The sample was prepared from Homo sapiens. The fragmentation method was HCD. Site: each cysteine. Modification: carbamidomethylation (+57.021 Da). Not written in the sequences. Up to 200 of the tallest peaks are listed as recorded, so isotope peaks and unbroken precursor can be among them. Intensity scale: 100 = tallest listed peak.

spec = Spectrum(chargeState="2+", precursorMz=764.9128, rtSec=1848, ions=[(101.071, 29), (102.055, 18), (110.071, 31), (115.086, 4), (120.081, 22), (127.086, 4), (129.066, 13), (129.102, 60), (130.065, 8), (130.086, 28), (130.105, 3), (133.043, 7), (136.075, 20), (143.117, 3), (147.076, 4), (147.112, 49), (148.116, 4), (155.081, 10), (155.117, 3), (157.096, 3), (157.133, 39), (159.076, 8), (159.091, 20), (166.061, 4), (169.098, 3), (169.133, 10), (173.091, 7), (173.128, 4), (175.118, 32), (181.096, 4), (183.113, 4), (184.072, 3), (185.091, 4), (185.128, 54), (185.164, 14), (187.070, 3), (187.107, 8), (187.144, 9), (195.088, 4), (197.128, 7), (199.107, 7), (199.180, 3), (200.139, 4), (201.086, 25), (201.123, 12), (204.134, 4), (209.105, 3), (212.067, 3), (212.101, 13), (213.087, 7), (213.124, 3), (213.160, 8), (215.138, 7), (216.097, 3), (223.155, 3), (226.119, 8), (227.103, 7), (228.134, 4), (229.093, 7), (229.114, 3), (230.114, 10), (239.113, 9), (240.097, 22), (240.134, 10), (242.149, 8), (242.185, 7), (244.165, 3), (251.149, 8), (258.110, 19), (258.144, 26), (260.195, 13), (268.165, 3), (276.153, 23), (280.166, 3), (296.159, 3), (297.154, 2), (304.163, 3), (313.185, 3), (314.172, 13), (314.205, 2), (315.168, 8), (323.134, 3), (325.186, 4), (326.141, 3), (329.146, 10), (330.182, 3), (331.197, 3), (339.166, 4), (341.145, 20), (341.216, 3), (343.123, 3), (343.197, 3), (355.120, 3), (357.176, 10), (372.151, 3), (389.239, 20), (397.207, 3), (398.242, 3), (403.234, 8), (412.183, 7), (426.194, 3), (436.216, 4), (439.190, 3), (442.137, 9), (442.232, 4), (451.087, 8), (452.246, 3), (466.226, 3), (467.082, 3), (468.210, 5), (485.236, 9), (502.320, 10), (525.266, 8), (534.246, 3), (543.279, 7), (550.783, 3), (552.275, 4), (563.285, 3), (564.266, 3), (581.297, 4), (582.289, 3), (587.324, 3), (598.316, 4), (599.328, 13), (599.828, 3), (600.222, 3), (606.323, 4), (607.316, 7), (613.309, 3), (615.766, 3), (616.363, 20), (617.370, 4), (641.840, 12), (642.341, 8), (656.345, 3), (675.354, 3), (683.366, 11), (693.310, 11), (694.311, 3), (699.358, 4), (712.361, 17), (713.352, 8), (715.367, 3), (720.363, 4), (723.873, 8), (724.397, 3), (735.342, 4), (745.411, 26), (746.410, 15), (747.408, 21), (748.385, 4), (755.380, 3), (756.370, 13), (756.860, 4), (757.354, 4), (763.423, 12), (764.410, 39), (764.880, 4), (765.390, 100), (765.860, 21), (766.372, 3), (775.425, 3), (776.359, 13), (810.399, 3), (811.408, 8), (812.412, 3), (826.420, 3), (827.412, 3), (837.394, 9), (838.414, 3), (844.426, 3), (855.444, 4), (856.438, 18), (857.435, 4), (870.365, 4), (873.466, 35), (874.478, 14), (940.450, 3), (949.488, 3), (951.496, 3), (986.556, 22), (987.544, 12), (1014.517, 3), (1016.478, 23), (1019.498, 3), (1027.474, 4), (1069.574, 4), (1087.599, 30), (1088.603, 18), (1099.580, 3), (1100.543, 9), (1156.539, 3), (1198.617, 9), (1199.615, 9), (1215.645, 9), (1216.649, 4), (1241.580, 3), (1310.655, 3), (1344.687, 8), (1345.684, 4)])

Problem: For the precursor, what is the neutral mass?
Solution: Taking the proton mass 1.00728 off the m/z and then multiplying by 2 gives 1527.811 Da.

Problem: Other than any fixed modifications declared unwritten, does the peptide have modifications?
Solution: None.

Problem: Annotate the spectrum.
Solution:
129.10: y(1)-H2O
185.13: b(2)
147.11: y(1)
157.13: a(2)
873.47: y(7)
1087.60: y(9)
101.07: Q immonium
130.09: y(1)-NH3
745.41: y(6)
258.14: y(2)-H2O
276.15: y(2)
986.56: y(8)
616.36: y(5)
389.24: y(3)
1088.60: y(9) isotope
856.44: y(7)-NH3
102.06: E immonium
746.41: y(6) isotope
314.17: b(3)
599.33: y(5)-NH3
329.15: AEQ internal
502.32: y(4)
357.18: ENL internal
1199.62: y(10)-NH3 isotope
485.24: LQEN internal
1198.62: y(10)-NH3
1215.65: y(10)
1344.69: y(11)
525.27: b(5)-H2O
543.28: b(5)
857.44: y(7)-NH3 isotope
855.44: y(7)-H2O
1345.68: y(11) isotope
148.12: y(1) isotope
1069.57: y(9)-H2O
699.36: y(12)-H2O++
325.19: QTL-H2O internal
442.23: b(4)
339.17: ENL-H2O internal
1216.65: y(10) isotope
617.37: y(5) isotope
296.16: b(3)-H2O
372.15: QEN internal
341.22: NLI internal
343.20: QTL internal
130.11: y(1)-H2O isotope

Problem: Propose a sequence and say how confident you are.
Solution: IAEQTLQENLIEK
Match confidence: 99%

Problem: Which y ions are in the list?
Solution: y1, y2, y3, y4, y5, y6, y7, y8, y9, y10 and y11.